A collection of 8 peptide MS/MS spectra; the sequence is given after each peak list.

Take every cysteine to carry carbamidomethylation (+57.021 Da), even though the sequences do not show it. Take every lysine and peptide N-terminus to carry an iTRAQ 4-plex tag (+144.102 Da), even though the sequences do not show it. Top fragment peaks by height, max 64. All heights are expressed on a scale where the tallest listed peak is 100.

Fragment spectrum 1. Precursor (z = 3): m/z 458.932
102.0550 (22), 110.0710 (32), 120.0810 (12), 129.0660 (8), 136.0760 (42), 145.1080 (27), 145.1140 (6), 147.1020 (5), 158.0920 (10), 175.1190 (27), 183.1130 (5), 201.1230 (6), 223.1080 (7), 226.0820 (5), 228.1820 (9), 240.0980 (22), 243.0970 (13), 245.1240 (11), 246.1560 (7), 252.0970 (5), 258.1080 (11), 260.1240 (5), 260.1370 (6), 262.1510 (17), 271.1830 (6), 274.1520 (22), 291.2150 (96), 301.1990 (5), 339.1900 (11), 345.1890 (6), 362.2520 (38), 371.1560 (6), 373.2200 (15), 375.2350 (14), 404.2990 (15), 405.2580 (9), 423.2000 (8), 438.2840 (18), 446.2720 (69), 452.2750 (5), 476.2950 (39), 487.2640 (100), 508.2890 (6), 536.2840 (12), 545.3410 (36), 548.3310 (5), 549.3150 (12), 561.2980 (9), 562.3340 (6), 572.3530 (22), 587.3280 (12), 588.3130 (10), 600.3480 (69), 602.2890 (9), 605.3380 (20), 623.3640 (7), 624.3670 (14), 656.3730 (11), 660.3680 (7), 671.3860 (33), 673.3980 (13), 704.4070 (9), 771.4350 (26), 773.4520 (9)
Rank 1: EVNLAVENAK (confident, 99%)
Measured neutral mass: 1373.774 Da
Identified fragments:
102.0550 22 E immonium
110.0710 32 unknown
120.0810 12 unknown
129.0660 8 unknown
136.0760 42 unknown
145.1080 27 whole tag
145.1140 6 unknown
147.1020 5 unknown
158.0920 10 unknown
175.1190 27 unknown
183.1130 5 unknown
201.1230 6 unknown
223.1080 7 unknown
226.0820 5 unknown
228.1820 9 unknown
240.0980 22 unknown
243.0970 13 unknown
245.1240 11 unknown
246.1560 7 a1
252.0970 5 unknown
258.1080 11 unknown
260.1240 5 unknown
260.1370 6 unknown
262.1510 17 unknown
271.1830 6 unknown
274.1520 22 b1
291.2150 96 y1
301.1990 5 unknown
339.1900 11 unknown
345.1890 6 unknown
362.2520 38 y2
371.1560 6 unknown
373.2200 15 b2
375.2350 14 unknown
404.2990 15 unknown
405.2580 9 unknown
423.2000 8 unknown
438.2840 18 unknown
446.2720 69 unknown
452.2750 5 unknown
476.2950 39 y3
487.2640 100 b3
508.2890 6 unknown
536.2840 12 unknown
545.3410 36 unknown
548.3310 5 unknown
549.3150 12 unknown
561.2980 9 unknown
562.3340 6 unknown
572.3530 22 a4
587.3280 12 y4-H2O
588.3130 10 y4-NH3
600.3480 69 b4
602.2890 9 unknown
605.3380 20 y4
623.3640 7 unknown
624.3670 14 unknown
656.3730 11 unknown
660.3680 7 unknown
671.3860 33 b5
673.3980 13 unknown
704.4070 9 y5
771.4350 26 unknown
773.4520 9 unknown

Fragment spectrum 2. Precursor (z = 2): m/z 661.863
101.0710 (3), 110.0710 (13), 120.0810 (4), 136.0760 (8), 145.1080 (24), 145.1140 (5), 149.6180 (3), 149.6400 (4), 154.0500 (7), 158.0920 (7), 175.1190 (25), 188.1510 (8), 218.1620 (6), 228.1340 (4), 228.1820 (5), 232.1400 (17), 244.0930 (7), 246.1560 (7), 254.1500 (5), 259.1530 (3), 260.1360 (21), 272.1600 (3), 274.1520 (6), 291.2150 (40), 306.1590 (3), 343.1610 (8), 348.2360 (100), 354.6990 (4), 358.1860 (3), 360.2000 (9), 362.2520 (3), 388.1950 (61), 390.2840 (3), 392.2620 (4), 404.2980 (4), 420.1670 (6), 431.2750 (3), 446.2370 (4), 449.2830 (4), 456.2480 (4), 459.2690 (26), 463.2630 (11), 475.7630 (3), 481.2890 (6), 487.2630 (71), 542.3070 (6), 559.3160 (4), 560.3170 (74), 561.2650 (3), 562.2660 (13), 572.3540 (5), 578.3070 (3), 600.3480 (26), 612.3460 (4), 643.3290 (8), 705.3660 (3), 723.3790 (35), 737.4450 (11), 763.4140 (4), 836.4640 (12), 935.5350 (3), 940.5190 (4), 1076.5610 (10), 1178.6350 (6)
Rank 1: DQVIYPDGK (confident, 99%)
Measured neutral mass: 1321.711 Da
Identified fragments:
101.0710 3 Q immonium
110.0710 13 unknown
120.0810 4 unknown
136.0760 8 Y immonium
145.1080 24 whole tag
145.1140 5 unknown
149.6180 3 unknown
149.6400 4 unknown
154.0500 7 unknown
158.0920 7 unknown
175.1190 25 unknown
188.1510 8 unknown
218.1620 6 unknown
228.1340 4 internal QV
228.1820 5 unknown
232.1400 17 a1
244.0930 7 unknown
246.1560 7 unknown
254.1500 5 unknown
259.1530 3 unknown
260.1360 21 b1
272.1600 3 unknown
274.1520 6 unknown
291.2150 40 y1
306.1590 3 unknown
343.1610 8 unknown
348.2360 100 y2
354.6990 4 unknown
358.1860 3 unknown
360.2000 9 a2
362.2520 3 unknown
388.1950 61 b2
390.2840 3 unknown
392.2620 4 unknown
404.2980 4 unknown
420.1670 6 unknown
431.2750 3 unknown
446.2370 4 y3-NH3
449.2830 4 unknown
456.2480 4 unknown
459.2690 26 a3
463.2630 11 y3
475.7630 3 unknown
481.2890 6 unknown
487.2630 71 b3
542.3070 6 y4-H2O
559.3160 4 unknown
560.3170 74 y4
561.2650 3 unknown
562.2660 13 unknown
572.3540 5 a4
578.3070 3 unknown
600.3480 26 b4
612.3460 4 unknown
643.3290 8 unknown
705.3660 3 y5-H2O
723.3790 35 y5
737.4450 11 unknown
763.4140 4 b5
836.4640 12 y6
935.5350 3 y7
940.5190 4 unknown
1076.5610 10 unknown
1178.6350 6 unknown

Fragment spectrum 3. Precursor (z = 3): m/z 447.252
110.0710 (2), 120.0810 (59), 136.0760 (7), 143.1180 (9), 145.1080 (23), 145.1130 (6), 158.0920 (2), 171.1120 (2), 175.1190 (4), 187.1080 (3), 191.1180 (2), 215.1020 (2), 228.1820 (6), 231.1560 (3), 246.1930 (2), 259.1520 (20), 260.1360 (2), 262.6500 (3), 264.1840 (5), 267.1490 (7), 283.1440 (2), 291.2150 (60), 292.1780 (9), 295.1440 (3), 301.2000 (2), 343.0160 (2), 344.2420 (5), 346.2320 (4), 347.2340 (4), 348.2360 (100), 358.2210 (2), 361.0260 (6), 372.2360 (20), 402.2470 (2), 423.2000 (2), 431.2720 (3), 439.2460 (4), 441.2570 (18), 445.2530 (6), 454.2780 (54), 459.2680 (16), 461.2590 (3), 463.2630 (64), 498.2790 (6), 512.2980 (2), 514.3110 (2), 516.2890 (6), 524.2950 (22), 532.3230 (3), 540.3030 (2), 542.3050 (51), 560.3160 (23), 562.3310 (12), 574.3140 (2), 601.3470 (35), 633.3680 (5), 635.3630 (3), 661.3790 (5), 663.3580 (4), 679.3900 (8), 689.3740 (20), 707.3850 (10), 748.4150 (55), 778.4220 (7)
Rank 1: NLSTFAVDGK (confident, 99%)
Measured neutral mass: 1338.734 Da
Identified fragments:
110.0710 2 unknown
120.0810 59 F immonium
136.0760 7 unknown
143.1180 9 internal AV-CO
145.1080 23 whole tag
145.1130 6 unknown
158.0920 2 unknown
171.1120 2 internal AV
175.1190 4 unknown
187.1080 3 internal VD-CO
191.1180 2 unknown
215.1020 2 internal VD
228.1820 6 unknown
231.1560 3 a1
246.1930 2 unknown
259.1520 20 b1
260.1360 2 unknown
262.6500 3 unknown
264.1840 5 unknown
267.1490 7 unknown
283.1440 2 unknown
291.2150 60 y1
292.1780 9 unknown
295.1440 3 unknown
301.2000 2 unknown
343.0160 2 unknown
344.2420 5 a2
346.2320 4 unknown
347.2340 4 unknown
348.2360 100 y2
358.2210 2 unknown
361.0260 6 unknown
372.2360 20 b2
402.2470 2 unknown
423.2000 2 unknown
431.2720 3 a3
439.2460 4 unknown
441.2570 18 unknown
445.2530 6 y3-H2O
454.2780 54 unknown
459.2680 16 b3
461.2590 3 unknown
463.2630 64 y3
498.2790 6 unknown
512.2980 2 unknown
514.3110 2 unknown
516.2890 6 unknown
524.2950 22 unknown
532.3230 3 a4
540.3030 2 unknown
542.3050 51 b4-H2O
560.3160 23 b4
562.3310 12 y4
574.3140 2 unknown
601.3470 35 unknown
633.3680 5 y5
635.3630 3 unknown
661.3790 5 unknown
663.3580 4 unknown
679.3900 8 a5
689.3740 20 b5-H2O
707.3850 10 b5
748.4150 55 unknown
778.4220 7 b6

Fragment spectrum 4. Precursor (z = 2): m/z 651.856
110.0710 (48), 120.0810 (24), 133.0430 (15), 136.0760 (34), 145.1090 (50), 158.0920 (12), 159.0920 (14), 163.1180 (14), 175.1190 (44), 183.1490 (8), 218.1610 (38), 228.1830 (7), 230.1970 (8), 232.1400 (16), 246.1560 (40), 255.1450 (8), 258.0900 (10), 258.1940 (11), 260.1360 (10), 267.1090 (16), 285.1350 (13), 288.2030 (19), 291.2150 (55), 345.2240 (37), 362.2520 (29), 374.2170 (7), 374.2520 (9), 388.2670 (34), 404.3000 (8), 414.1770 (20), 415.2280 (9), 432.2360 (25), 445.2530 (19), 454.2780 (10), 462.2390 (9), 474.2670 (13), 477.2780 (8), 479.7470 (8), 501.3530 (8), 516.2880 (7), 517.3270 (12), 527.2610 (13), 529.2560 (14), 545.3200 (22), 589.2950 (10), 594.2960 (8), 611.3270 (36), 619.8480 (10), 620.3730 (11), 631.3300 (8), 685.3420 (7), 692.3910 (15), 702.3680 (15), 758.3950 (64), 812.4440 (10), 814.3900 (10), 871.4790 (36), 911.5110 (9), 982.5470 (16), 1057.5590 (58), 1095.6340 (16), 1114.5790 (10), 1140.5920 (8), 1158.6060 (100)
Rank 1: TWLFHEIGR (confident, 99%)
Measured neutral mass: 1301.697 Da
Identified fragments:
110.0710 48 H immonium
120.0810 24 F immonium
133.0430 15 unknown
136.0760 34 unknown
145.1090 50 whole tag
158.0920 12 y1-NH3
159.0920 14 W immonium
163.1180 14 unknown
175.1190 44 y1
183.1490 8 unknown
218.1610 38 a1
228.1830 7 unknown
230.1970 8 unknown
232.1400 16 y2
246.1560 40 b1
255.1450 8 unknown
258.0900 10 unknown
258.1940 11 unknown
260.1360 10 unknown
267.1090 16 internal HE
285.1350 13 internal FH
288.2030 19 unknown
291.2150 55 unknown
345.2240 37 y3
362.2520 29 unknown
374.2170 7 unknown
374.2520 9 unknown
388.2670 34 unknown
404.3000 8 unknown
414.1770 20 internal FHE
415.2280 9 b5++
432.2360 25 b2
445.2530 19 unknown
454.2780 10 unknown
462.2390 9 unknown
474.2670 13 y4
477.2780 8 unknown
479.7470 8 b6++
501.3530 8 unknown
516.2880 7 unknown
517.3270 12 a3
527.2610 13 internal LFHE
529.2560 14 unknown
545.3200 22 b3
589.2950 10 unknown
594.2960 8 y5-NH3
611.3270 36 y5
619.8480 10 unknown
620.3730 11 unknown
631.3300 8 unknown
685.3420 7 unknown
692.3910 15 b4
702.3680 15 unknown
758.3950 64 y6
812.4440 10 unknown
814.3900 10 unknown
871.4790 36 y7
911.5110 9 unknown
982.5470 16 unknown
1057.5590 58 y8
1095.6340 16 unknown
1114.5790 10 unknown
1140.5920 8 unknown
1158.6060 100 unknown

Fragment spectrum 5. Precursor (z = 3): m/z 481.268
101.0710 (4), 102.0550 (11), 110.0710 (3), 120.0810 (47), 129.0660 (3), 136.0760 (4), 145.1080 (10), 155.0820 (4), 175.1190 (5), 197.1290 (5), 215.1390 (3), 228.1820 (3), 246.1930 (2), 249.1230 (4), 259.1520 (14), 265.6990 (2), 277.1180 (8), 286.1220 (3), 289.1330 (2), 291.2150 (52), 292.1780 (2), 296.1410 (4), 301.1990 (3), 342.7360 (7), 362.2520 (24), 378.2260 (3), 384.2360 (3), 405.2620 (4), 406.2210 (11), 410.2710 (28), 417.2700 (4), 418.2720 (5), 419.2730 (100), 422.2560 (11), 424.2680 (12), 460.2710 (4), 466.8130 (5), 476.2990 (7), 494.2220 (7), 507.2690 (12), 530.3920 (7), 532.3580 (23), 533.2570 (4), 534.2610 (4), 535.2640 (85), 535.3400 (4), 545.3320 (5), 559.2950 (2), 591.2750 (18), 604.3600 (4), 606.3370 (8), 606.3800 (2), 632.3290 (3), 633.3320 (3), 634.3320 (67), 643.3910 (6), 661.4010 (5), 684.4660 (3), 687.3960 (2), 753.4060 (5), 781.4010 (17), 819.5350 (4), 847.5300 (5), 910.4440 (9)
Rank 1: NFEVFEIGAK (confident, 99%)
Measured neutral mass: 1440.782 Da
Identified fragments:
101.0710 4 internal GA-CO
102.0550 11 E immonium
110.0710 3 unknown
120.0810 47 F immonium
129.0660 3 internal GA
136.0760 4 unknown
145.1080 10 whole tag
155.0820 4 unknown
175.1190 5 unknown
197.1290 5 unknown
215.1390 3 unknown
228.1820 3 unknown
246.1930 2 unknown
249.1230 4 internal FE-CO
259.1520 14 b1
265.6990 2 unknown
277.1180 8 internal FE
286.1220 3 unknown
289.1330 2 unknown
291.2150 52 y1
292.1780 2 unknown
296.1410 4 unknown
301.1990 3 unknown
342.7360 7 unknown
362.2520 24 y2
378.2260 3 a2
384.2360 3 unknown
405.2620 4 unknown
406.2210 11 b2
410.2710 28 unknown
417.2700 4 unknown
418.2720 5 unknown
419.2730 100 y3
422.2560 11 unknown
424.2680 12 unknown
460.2710 4 unknown
466.8130 5 unknown
476.2990 7 unknown
494.2220 7 unknown
507.2690 12 a3
530.3920 7 unknown
532.3580 23 y4
533.2570 4 unknown
534.2610 4 unknown
535.2640 85 b3
535.3400 4 unknown
545.3320 5 unknown
559.2950 2 unknown
591.2750 18 unknown
604.3600 4 unknown
606.3370 8 a4
606.3800 2 unknown
632.3290 3 unknown
633.3320 3 unknown
634.3320 67 b4
643.3910 6 y5-H2O
661.4010 5 y5
684.4660 3 unknown
687.3960 2 unknown
753.4060 5 a5
781.4010 17 b5
819.5350 4 unknown
847.5300 5 unknown
910.4440 9 b6

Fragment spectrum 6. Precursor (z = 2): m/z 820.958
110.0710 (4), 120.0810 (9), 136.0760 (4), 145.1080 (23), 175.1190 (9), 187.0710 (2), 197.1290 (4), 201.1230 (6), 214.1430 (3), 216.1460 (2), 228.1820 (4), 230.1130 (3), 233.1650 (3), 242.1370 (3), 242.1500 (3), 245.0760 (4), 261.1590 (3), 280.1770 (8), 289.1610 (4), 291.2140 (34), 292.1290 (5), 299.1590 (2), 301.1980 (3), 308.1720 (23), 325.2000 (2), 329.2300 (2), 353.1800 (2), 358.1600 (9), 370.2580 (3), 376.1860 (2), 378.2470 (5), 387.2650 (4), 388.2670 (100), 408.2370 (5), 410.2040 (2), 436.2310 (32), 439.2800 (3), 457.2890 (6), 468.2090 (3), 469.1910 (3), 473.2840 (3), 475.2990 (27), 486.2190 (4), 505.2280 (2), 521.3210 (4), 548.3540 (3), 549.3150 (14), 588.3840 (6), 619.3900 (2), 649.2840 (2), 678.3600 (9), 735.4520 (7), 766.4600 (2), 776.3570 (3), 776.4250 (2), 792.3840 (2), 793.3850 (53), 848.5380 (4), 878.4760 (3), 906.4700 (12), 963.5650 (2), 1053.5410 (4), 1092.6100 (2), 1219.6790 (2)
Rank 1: YQIEDIFLSPK (confident, 99%)
Measured neutral mass: 1639.901 Da
Identified fragments:
110.0710 4 unknown
120.0810 9 F immonium
136.0760 4 Y immonium
145.1080 23 whole tag
175.1190 9 unknown
187.0710 2 unknown
197.1290 4 unknown
201.1230 6 internal LS
214.1430 3 unknown
216.1460 2 unknown
228.1820 4 unknown
230.1130 3 unknown
233.1650 3 internal IF-CO
242.1370 3 unknown
242.1500 3 internal QI
245.0760 4 internal ED
261.1590 3 internal IF
280.1770 8 a1
289.1610 4 unknown
291.2140 34 y1
292.1290 5 unknown
299.1590 2 unknown
301.1980 3 unknown
308.1720 23 b1
325.2000 2 unknown
329.2300 2 unknown
353.1800 2 unknown
358.1600 9 internal IED
370.2580 3 y2-H2O
376.1860 2 internal DIF
378.2470 5 unknown
387.2650 4 unknown
388.2670 100 y2
408.2370 5 a2
410.2040 2 unknown
436.2310 32 b2
439.2800 3 unknown
457.2890 6 y3-H2O
468.2090 3 unknown
469.1910 3 unknown
473.2840 3 y7-H2O++
475.2990 27 y3
486.2190 4 internal QIED
505.2280 2 internal EDIF
521.3210 4 a3
548.3540 3 unknown
549.3150 14 b3
588.3840 6 y4
619.3900 2 unknown
649.2840 2 unknown
678.3600 9 b4
735.4520 7 y5
766.4600 2 unknown
776.3570 3 b5-NH3
776.4250 2 unknown
792.3840 2 unknown
793.3850 53 b5
848.5380 4 y6
878.4760 3 a6
906.4700 12 b6
963.5650 2 y7
1053.5410 4 b7
1092.6100 2 y8
1219.6790 2 unknown

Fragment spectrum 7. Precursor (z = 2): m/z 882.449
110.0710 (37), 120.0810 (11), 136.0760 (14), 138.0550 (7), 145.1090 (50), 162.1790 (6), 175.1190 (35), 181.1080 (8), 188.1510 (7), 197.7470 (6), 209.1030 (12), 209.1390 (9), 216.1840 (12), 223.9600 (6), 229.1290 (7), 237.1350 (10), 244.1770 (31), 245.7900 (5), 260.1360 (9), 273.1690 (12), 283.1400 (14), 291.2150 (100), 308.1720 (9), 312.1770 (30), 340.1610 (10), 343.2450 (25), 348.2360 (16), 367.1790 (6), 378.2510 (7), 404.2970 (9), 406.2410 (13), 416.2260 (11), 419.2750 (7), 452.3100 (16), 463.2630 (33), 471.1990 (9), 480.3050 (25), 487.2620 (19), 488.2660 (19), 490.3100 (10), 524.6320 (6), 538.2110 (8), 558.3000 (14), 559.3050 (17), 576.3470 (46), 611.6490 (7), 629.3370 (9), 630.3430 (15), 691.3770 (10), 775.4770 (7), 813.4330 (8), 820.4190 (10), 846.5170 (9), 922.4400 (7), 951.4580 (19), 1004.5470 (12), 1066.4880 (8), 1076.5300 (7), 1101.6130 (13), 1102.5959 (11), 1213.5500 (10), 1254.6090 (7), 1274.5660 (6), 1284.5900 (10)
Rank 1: VVHAFDMEDLGDK (confident, 99%)
Measured neutral mass: 1762.883 Da
Identified fragments:
110.0710 37 H immonium
120.0810 11 F immonium
136.0760 14 unknown
138.0550 7 unknown
145.1090 50 whole tag
162.1790 6 unknown
175.1190 35 unknown
181.1080 8 internal HA-CO
188.1510 7 unknown
197.7470 6 unknown
209.1030 12 internal HA
209.1390 9 internal VH-CO
216.1840 12 a1
223.9600 6 unknown
229.1290 7 unknown
237.1350 10 internal VH
244.1770 31 b1
245.7900 5 unknown
260.1360 9 unknown
273.1690 12 unknown
283.1400 14 unknown
291.2150 100 y1
308.1720 9 internal VHA
312.1770 30 unknown
340.1610 10 unknown
343.2450 25 b2
348.2360 16 unknown
367.1790 6 unknown
378.2510 7 unknown
404.2970 9 unknown
406.2410 13 y2
416.2260 11 unknown
419.2750 7 unknown
452.3100 16 a3
463.2630 33 y3
471.1990 9 internal HAFD
480.3050 25 b3
487.2620 19 unknown
488.2660 19 unknown
490.3100 10 unknown
524.6320 6 unknown
538.2110 8 unknown
558.3000 14 unknown
559.3050 17 unknown
576.3470 46 y4
611.6490 7 unknown
629.3370 9 unknown
630.3430 15 unknown
691.3770 10 y5
775.4770 7 unknown
813.4330 8 b6
820.4190 10 y6
846.5170 9 unknown
922.4400 7 unknown
951.4580 19 y7
1004.5470 12 unknown
1066.4880 8 y8
1076.5300 7 unknown
1101.6130 13 unknown
1102.5959 11 unknown
1213.5500 10 y9
1254.6090 7 unknown
1274.5660 6 unknown
1284.5900 10 y10

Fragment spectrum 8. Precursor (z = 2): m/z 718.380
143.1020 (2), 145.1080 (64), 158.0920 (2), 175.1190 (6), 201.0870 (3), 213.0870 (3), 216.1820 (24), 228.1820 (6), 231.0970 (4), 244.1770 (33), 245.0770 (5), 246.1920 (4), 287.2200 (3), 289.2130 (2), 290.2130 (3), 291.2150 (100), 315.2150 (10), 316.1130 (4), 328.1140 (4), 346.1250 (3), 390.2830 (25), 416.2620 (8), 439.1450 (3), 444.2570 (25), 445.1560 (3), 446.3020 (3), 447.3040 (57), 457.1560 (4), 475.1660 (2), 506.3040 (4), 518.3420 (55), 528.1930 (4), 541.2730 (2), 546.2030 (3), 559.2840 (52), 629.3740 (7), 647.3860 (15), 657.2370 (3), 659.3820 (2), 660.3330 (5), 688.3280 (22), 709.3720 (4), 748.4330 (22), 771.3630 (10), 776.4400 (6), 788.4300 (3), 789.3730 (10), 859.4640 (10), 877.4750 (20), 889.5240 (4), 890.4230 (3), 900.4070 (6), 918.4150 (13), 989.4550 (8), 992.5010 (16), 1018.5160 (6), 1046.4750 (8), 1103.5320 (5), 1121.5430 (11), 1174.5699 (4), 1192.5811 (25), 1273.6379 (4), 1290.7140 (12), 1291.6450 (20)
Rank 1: VAEDETEAGVK (confident, 99%)
Measured neutral mass: 1434.745 Da
Identified fragments:
143.1020 2 unknown
145.1080 64 whole tag
158.0920 2 unknown
175.1190 6 unknown
201.0870 3 internal AE
213.0870 3 internal ET-H2O
216.1820 24 a1
228.1820 6 unknown
231.0970 4 internal ET
244.1770 33 b1
245.0770 5 internal ED
246.1920 4 unknown
287.2200 3 a2
289.2130 2 unknown
290.2130 3 unknown
291.2150 100 y1
315.2150 10 b2
316.1130 4 internal AED
328.1140 4 internal DET-H2O
346.1250 3 internal DET
390.2830 25 y2
416.2620 8 a3
439.1450 3 unknown
444.2570 25 b3
445.1560 3 internal AEDE
446.3020 3 unknown
447.3040 57 y3
457.1560 4 unknown
475.1660 2 internal EDET
506.3040 4 unknown
518.3420 55 y4
528.1930 4 unknown
541.2730 2 b4-H2O
546.2030 3 unknown
559.2840 52 b4
629.3740 7 y5-H2O
647.3860 15 y5
657.2370 3 unknown
659.3820 2 unknown
660.3330 5 a5
688.3280 22 b5
709.3720 4 p-H2O++
748.4330 22 y6
771.3630 10 b6-H2O
776.4400 6 unknown
788.4300 3 unknown
789.3730 10 b6
859.4640 10 y7-H2O
877.4750 20 y7
889.5240 4 unknown
890.4230 3 a7
900.4070 6 b7-H2O
918.4150 13 b7
989.4550 8 b8
992.5010 16 y8
1018.5160 6 unknown
1046.4750 8 b9
1103.5320 5 y9-H2O
1121.5430 11 y9
1174.5699 4 y10-H2O
1192.5811 25 y10
1273.6379 4 unknown
1290.7140 12 unknown
1291.6450 20 unknown

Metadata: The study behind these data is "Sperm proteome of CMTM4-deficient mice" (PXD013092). Organism(s): Mus musculus. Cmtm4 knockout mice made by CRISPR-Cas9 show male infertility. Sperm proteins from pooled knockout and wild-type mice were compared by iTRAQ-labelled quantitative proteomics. Recorded for this sample: material: sperm; itraq mix: Cmtm4 knockout and wild type. Cleaved with trypsin. Instrument of acquisition: Q Exactive.